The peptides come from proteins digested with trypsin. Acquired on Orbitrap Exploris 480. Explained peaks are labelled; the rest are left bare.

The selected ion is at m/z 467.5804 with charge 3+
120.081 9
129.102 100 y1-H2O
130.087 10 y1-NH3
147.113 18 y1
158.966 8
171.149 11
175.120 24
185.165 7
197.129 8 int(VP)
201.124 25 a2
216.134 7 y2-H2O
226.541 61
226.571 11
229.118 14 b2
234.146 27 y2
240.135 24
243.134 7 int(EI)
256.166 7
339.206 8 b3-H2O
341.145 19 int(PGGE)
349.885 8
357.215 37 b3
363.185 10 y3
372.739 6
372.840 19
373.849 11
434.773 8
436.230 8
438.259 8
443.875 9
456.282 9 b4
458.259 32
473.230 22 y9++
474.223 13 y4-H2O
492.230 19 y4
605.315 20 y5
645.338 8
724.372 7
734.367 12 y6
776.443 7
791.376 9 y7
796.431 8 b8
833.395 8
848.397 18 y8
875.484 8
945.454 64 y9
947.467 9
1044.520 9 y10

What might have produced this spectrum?
1. VEKVPGGEIEESK	very strong

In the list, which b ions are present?
b2, b3, b4 and b8.

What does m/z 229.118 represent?
mz=229.118; ion=b2; description=the first 2 residues (VE), charge 1+